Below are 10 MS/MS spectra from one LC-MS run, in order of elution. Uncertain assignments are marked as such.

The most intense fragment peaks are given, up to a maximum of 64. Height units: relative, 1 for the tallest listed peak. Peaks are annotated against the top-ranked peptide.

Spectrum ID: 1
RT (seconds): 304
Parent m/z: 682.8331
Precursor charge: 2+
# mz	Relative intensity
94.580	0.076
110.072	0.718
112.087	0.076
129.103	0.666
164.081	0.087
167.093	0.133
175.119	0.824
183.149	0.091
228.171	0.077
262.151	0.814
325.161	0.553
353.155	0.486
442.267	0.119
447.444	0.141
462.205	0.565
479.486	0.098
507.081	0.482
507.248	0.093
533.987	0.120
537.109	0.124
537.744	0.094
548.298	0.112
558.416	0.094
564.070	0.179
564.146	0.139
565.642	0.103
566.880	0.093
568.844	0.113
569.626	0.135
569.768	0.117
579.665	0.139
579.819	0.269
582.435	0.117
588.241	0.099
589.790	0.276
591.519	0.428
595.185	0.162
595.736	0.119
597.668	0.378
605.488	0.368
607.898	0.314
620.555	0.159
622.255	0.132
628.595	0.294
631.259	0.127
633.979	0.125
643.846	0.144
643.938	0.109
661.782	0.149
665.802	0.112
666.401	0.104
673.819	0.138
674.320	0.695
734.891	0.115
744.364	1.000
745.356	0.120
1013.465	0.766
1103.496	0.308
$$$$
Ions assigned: y1 175.119 | y2 262.151 | y7++ 462.205 | b2 228.171 | b4 442.267 | y6-H2O 745.356 | prec-NH3++ 674.320 | Imm-R-NH3 112.087
Sequence: KVVDC[Carbamidomethyl]SREESR
ID confidence: high
Other contenders: none close
Molecular formula: C53H93N19O21S | Precursor error: +0.2 ppm | Matched intensity: 22% | Protein match: High affinity cationic amino acid transporter 1 (Slc7a1, Q09143) | Neutral mass: 1363.652 Da | Order taken from the database: K1-V2, V3-D4, C5-E9

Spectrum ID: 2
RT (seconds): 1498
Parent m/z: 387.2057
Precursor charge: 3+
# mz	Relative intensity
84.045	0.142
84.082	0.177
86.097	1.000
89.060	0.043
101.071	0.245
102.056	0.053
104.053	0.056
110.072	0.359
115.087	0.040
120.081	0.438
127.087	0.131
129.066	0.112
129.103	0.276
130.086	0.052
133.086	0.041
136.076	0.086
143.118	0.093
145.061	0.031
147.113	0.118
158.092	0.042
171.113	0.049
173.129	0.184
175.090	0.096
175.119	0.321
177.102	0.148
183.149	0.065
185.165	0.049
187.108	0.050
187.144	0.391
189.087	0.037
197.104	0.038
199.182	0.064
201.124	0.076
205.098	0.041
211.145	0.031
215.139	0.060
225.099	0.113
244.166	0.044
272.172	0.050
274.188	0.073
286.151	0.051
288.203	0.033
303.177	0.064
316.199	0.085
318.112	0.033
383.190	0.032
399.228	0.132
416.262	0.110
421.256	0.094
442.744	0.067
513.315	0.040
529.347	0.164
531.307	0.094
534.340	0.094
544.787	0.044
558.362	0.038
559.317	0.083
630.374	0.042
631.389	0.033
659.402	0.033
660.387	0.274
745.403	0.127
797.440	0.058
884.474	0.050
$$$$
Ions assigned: y1 175.119 | y2 303.177 | y3 416.262 | y4 529.347 | y5 660.387 | y6 797.440 | y6++ 399.228 | y7 884.474 | y7++ 442.744 | y9++ 544.787 | b2 129.066 | y1-NH3 158.092 | y2-NH3 286.151 | a2 101.071 | int(GF-CO) 177.102 | int(SH-CO) 197.104 | int(GF) 205.098 | int(SH) 225.099 | Imm-Q-NH3 84.045 | Imm-L/I 86.097 | Imm-M 104.053 | Imm-H 110.072 | Imm-F 120.081
Sequence: AGFSHMLIQR
ID confidence: very high
Other contenders: none close
Molecular formula: C51H82N16O13S | Precursor error: -1.3 ppm | Matched intensity: 55% | Protein match: Alpha-mannosidase 2 (Man2a1, P27046) | Neutral mass: 1158.595 Da | Order taken from the database: none

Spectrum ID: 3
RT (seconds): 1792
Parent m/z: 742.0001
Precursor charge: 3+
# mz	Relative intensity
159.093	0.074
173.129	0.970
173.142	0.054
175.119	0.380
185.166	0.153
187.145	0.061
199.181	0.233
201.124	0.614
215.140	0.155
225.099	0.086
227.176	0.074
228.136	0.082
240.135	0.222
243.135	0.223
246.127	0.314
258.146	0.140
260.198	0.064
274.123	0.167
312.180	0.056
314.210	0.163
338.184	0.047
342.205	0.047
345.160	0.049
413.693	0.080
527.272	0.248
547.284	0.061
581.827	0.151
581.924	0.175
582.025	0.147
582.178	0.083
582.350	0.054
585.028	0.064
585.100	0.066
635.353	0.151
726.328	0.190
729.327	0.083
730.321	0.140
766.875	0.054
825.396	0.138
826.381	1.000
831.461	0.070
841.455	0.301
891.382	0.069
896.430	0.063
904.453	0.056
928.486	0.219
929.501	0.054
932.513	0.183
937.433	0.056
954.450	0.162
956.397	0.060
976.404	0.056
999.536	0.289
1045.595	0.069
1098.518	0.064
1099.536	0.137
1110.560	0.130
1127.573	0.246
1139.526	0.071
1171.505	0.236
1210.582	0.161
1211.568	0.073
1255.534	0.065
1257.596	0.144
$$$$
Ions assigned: y1 175.119 | y2 312.180 | y4 527.272 | y6 729.327 | y7 826.381 | y7++ 413.693 | y8 954.450 | y10 1171.505 | y15++ 891.382 | b2 201.124 | b3 314.210 | y8-NH3 937.433 | a2 173.129
Sequence: SLLEFNTTM[Oxidation]GC[Carbamidomethyl]QPSDSQHR
ID confidence: very high
Other contenders: none close
Molecular formula: C90H142N28O34S2 | Precursor error: +4.5 ppm | Matched intensity: 40% | Protein match: Cation-independent mannose-6-phosphate receptor (Igf2r, Q07113) | Neutral mass: 2222.978 Da | Order taken from the database: S1-L2, F5-M9, G10-C11, S14-D15, S16-Q17

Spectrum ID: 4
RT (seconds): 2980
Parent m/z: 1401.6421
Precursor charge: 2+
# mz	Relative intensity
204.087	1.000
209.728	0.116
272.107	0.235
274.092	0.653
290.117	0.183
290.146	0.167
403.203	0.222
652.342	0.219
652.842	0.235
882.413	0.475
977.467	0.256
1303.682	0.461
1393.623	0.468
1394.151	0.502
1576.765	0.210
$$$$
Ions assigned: y2 290.146 | y8 977.467 | y11 1303.682 | y15++ 882.413 | b3 290.117 | b4 403.203 | b3-H2O 272.107
Sequence: MSAIIFTC[Carbamidomethyl]DESEDIGRPQVFSEDR
ID confidence: high
Other contenders: none close
Molecular formula: C118H184N32O43S2 | Precursor error: +2.1 ppm | Matched intensity: 37% | Protein match: Cation-independent mannose-6-phosphate receptor (Igf2r, Q07113) | Neutral mass: 2801.270 Da | Order taken from the database: M1-A3, I5-D9, E10-D13, I14-R16, P17-E22, D23-R24

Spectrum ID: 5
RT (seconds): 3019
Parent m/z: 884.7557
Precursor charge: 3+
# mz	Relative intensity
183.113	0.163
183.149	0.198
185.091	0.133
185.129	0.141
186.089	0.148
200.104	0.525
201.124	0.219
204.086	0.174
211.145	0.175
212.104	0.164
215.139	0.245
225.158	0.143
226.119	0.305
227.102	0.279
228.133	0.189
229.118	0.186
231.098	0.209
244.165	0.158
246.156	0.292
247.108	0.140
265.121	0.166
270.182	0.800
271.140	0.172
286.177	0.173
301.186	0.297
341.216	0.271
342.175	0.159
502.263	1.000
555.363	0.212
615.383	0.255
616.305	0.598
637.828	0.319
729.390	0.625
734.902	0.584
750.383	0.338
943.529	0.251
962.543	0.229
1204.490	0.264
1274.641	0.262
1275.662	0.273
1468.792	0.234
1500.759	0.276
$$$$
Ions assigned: y5 502.263 | y6 616.305 | y7 729.390 | y9 943.529 | b2 200.104 | b3 271.140 | int(LLN) 341.216
Sequence: AQATDPDSGPNSYIEYTLLNPSGNK
ID confidence: high
Other contenders: none close
Molecular formula: C114H174N30O43 | Precursor error: +3.8 ppm | Matched intensity: 29% | Protein match: Protocadherin Fat 4 (Fat4, Q2PZL6) | Neutral mass: 2651.245 Da | Order taken from the database: A1-Q2, T4-Y16, T17-L18, P21-K25

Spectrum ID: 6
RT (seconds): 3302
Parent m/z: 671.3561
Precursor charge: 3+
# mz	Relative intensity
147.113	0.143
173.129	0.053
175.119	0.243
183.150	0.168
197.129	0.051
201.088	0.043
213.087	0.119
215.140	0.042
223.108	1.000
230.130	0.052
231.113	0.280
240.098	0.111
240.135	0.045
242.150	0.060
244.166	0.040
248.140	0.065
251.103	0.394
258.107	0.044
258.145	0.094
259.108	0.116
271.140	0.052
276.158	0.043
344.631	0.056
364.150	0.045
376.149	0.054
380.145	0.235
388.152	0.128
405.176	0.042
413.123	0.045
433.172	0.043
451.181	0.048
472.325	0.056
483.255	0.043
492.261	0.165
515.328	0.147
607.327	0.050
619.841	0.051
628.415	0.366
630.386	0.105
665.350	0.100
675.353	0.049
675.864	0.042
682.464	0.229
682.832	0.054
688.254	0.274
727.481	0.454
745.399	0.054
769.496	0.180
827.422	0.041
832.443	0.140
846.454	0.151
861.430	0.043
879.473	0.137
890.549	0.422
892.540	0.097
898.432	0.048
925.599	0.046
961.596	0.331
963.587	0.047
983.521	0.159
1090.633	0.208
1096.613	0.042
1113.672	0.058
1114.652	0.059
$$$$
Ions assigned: y1 147.113 | y2 276.158 | y6 630.386 | y7 745.399 | y8 846.454 | y9 983.521 | y9++ 492.261 | y10 1096.613 | y12++ 619.841 | b3 405.176 | y2-H2O 258.145 | y9-H2O++ 483.255 | y13-NH3++ 675.353 | b2-NH3 259.108 | b3-NH3 388.152 | b8-H2O 898.432 | b12-H2O++ 682.832 | a2 248.140 | prec-H2O+++ 665.350
Sequence: QFEQLQAAIHTDLGALEK
ID confidence: very high
Other contenders: none close
Molecular formula: C89H142N24O29 | Precursor error: +4.5 ppm | Matched intensity: 20% | Neutral mass: 2011.046 Da | Order taken from the database: Q1-E3, Q4-Q6, L13-L16

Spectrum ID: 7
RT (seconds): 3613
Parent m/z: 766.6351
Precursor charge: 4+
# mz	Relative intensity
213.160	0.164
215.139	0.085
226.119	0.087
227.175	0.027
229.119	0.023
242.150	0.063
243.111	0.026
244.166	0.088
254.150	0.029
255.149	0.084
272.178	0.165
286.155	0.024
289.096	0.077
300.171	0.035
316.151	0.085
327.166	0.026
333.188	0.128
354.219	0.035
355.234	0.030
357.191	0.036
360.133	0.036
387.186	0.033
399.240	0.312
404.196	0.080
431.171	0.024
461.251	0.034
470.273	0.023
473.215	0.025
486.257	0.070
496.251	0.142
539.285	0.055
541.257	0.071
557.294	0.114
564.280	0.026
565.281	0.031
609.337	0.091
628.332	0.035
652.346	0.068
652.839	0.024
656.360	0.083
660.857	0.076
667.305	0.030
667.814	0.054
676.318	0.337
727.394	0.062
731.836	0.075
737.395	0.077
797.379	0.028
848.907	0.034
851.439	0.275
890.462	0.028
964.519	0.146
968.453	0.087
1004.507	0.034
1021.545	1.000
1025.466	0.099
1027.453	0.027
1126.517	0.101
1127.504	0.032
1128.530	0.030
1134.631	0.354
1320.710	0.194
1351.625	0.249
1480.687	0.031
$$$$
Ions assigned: y2 244.166 | y3 404.196 | y4 541.257 | y8 968.453 | y9 1025.466 | y10 1126.517 | y12 1351.625 | y12++ 676.318 | y14++ 797.379 | b5 486.257 | b6 557.294 | b7 656.360 | b8 727.394 | y12-H2O++ 667.305 | y13-H2O++ 731.836 | b6-H2O 539.285 | int(AVA) 242.150 | int(SDL) 316.151 | int(PQT) 327.166 | int(LAVA) 355.234 | int(C[Carbamidomethyl]QA) 360.133 | int(SDLA) 387.186 | int(C[Carbamidomethyl]QAA) 431.171 | int(ALC[Carbamidomethyl]Q) 473.215
Sequence: AVSDLAVALC[Carbamidomethyl]QAAVTIEPQTGPC[Carbamidomethyl]AVHC[Carbamidomethyl]PK
ID confidence: high
Other contenders: none close
Molecular formula: C130H215N37O42S3 | Precursor error: +4.1 ppm | Matched intensity: 32% | Protein match: Collagen alpha-1(VII) chain (Col7a1, Q63870) | Neutral mass: 3062.511 Da | Order taken from the database: A1-L5, L9-T15, I16-E17, P18-Q19, P22-V25, P28-K29

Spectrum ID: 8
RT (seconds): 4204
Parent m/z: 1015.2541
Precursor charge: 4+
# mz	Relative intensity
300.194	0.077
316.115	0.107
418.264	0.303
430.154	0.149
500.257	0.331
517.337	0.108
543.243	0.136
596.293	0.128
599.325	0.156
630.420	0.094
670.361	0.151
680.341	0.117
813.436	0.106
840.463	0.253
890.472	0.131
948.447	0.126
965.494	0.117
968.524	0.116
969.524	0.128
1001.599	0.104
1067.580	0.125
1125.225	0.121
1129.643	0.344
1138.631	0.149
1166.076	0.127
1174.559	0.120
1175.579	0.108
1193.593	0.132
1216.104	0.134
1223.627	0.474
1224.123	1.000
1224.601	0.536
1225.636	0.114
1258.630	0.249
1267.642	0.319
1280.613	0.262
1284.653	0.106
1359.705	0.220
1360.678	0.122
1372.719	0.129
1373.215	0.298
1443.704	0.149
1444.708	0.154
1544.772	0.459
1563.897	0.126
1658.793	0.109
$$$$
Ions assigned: y4 500.257 | y5 599.325 | y6 670.361 | y8 840.463 | y9 968.524 | y10 1067.580 | y13 1443.704 | y14 1544.772 | y21++ 1166.076 | b3 316.115 | b4 430.154 | b5 543.243 | y9 13C 969.524 | y13 13C 1444.708
Sequence: DAENLSGPPIGSFTLIDSEESQLLTC[Carbamidomethyl]TDVQGLAVSHTR
ID confidence: high
Other contenders: none close
Molecular formula: C172H277N47O64S | Precursor error: +7.1 ppm | Matched intensity: 28% | Protein match: Ferric-chelate reductase 1 (FRRS1, Q8K385) | Neutral mass: 4056.987 Da | Order taken from the database: D1-E3, S6-D17, S18-L24, C26-D28, G31-L32, S35-R38

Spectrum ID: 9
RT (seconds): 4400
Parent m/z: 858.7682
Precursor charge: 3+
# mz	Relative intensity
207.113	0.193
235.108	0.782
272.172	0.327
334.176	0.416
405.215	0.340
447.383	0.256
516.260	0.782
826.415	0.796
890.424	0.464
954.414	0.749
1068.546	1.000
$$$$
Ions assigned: y2 272.172 | y4 516.260 | y8 954.414 | b2 235.108 | b3 334.176 | b4 405.215 | y8-CH4SO 890.424 | a2 207.113
Sequence: YAVAIGSLC[Carbamidomethyl]ALSTSLLGSM[Oxidation]FPM[Oxidation]PR
ID confidence: high
Other contenders: none close
Molecular formula: C113H184N28O34S3 | Precursor error: +5.3 ppm | Matched intensity: 66% | Protein match: High affinity cationic amino acid transporter 1 (Slc7a1, Q09143) | Neutral mass: 2573.283 Da | Order taken from the database: Y1-A2, I5-L16, G17-F20, P21-M22, P23-R24

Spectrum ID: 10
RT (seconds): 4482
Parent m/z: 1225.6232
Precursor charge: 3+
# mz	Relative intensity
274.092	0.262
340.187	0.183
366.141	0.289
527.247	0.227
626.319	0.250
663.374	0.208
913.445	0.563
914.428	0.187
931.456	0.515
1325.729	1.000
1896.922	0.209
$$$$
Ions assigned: y13 1325.729 | y13++ 663.374 | b9 931.456 | b9-H2O 913.445 | b9-NH3 914.428 | int(PLE) 340.187 | int(PGSEGV) 527.247
Sequence: TPTQM[Oxidation]VGVTPC[Carbamidomethyl]VSGPLEDGLFFPGSEGVVTLELPK
ID confidence: low
Other contenders: none close
Neutral mass: 3673.848 Da

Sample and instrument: Sample origin: Mus musculus. Sample details: strain: GAN-KP gastric cancer cells; material: extracellular vesicles from conditioned medium. Protease used: trypsin. Which instrument? Q Exactive.